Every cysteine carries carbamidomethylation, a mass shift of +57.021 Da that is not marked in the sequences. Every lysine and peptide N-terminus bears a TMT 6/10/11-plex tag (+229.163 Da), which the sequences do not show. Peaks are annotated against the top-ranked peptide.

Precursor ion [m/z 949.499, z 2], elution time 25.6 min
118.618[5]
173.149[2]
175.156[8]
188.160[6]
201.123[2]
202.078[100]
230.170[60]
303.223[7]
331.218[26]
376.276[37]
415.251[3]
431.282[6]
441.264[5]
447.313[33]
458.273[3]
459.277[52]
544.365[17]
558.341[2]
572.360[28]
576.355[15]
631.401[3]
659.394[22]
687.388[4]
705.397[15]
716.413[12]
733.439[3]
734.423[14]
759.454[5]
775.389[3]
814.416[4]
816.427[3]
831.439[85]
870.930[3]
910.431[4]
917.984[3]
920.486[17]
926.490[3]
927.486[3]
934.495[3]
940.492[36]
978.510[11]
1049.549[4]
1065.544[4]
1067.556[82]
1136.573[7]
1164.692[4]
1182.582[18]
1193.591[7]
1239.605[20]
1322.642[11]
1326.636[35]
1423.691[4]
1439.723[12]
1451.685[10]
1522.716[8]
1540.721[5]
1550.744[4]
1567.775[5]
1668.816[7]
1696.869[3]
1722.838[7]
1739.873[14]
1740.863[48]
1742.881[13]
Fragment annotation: 376.276 -> y_1, 447.313 -> y_2, 576.355 -> y_3, 705.397 -> y_4, 920.486 -> y_6, 1067.556 -> y_7, 1182.582 -> y_8, 1239.605 -> y_9, 1326.636 -> y_10, 1439.723 -> y_11, 1567.775 -> y_12, 331.218 -> b_1, 459.277 -> b_2, 572.360 -> b_3, 659.394 -> b_4, 716.413 -> b_5, 831.439 -> b_6, 978.510 -> b_7, 1065.544 -> b_8, 1193.591 -> b_9, 1322.642 -> b_10, 1451.685 -> b_11, 1522.716 -> b_12, 558.341 -> y_3-H2O, 687.388 -> y_4-H2O, 816.427 -> y_5-NH3, 1049.549 -> y_7-H2O, 1550.744 -> y_12-NH3, 775.389 -> y_12-H2O²⁺, 441.264 -> b_2-H2O, 814.416 -> b_6-NH3, 303.223 -> a_1, 431.282 -> a_2, 544.365 -> a_3, 631.401 -> a_4, 1423.691 -> a_11, 940.492 -> prec-H2O²⁺, 201.123 -> internal IS, 230.170 -> whole tag
Matches:
#1 TQISGN[Deamidated]FSQEEAK	very high, 99%
Modified residues: deamidation on N6 | Matched intensity: 73% | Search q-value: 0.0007 | Precursor neutral mass: 1896.983 Da | Stretches of unproven order: none

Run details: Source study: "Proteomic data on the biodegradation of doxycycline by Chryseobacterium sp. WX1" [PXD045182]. Species: Chryseobacterium sp. P567. Conditions of this sample: strain: WX1; material: cells; time: 24 h; medium: doxycycline degradation medium. The proteins underwent trypsin digestion. Recorded with HCD fragmentation (instrument: Orbitrap Exploris 480).